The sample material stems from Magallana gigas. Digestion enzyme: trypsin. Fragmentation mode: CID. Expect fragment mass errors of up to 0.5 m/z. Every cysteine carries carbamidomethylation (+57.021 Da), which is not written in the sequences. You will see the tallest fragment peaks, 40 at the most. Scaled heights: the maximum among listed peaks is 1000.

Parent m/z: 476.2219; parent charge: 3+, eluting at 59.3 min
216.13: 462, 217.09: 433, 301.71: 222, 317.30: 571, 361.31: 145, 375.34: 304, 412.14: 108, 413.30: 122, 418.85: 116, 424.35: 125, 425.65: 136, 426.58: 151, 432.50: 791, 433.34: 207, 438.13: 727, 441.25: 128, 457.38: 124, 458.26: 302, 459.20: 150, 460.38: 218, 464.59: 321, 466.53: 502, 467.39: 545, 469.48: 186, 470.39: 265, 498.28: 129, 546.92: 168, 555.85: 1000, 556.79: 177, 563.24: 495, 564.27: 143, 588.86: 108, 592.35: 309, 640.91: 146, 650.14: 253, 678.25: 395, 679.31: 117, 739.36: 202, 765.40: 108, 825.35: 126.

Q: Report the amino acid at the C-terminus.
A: Lysine, K.

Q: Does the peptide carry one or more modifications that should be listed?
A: No, none.

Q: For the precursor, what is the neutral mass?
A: 1425.644 Da, which is the difference m/z − 1.00728 multiplied by 3.

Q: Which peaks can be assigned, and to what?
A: 216.13 = a2, 301.71 = b5^2, 317.30 = y3, 375.34 = b6^2, 413.30 = y7^2, 432.50 = y4 or b7^2, 438.13 = y11^3, 498.28 = b8^2, 546.92 = b9-18^2, 555.85 = b9^2, 563.24 = y5, 564.27 = y5 iso1, 592.35 = y10^2, 640.91 = b11^2, 678.25 = y6, 679.31 = y6 iso1, 825.35 = y7

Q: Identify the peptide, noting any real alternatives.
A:
#1 DKKDDFDMDLGK - 99%